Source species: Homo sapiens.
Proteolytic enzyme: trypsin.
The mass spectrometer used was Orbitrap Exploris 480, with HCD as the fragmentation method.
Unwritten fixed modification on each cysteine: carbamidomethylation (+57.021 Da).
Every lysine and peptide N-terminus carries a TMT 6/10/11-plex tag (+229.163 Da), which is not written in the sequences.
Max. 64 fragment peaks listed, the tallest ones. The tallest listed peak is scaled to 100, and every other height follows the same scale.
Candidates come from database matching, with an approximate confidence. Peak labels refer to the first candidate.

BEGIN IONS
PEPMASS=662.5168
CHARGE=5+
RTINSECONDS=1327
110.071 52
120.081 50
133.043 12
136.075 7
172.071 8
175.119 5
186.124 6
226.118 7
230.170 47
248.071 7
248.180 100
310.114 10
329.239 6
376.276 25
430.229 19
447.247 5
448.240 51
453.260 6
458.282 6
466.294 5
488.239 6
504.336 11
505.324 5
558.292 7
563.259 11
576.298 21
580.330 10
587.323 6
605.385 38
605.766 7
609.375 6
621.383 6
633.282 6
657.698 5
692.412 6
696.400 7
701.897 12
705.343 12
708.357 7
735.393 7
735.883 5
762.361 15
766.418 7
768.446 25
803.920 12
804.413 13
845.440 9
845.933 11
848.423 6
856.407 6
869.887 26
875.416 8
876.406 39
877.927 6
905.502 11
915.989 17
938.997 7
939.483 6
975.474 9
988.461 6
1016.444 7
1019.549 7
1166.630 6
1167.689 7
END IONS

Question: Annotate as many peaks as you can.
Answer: 376.276: y1, 504.336: y2, 605.385: y3, 768.446: y4, 905.502: y5, 453.260: y5(2+), 1019.549: y6, 735.393: y10(2+), 803.920: y11(2+), 448.240: b1, 576.298: b2, 705.343: b3, 762.361: b4, 876.406: b5, 975.474: b6, 558.292: b2-H2O, 172.071: internal-GN, 248.071: internal-SC, 110.071: imm. H, 120.081: imm. F, 133.043: imm. C(cam), 136.075: imm. Y, 230.170: intact tag

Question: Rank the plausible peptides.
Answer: W[Dioxidation]QEGNVFSCSVM[Oxidation]HEALHNHYTQK
Reliability: strong, 90%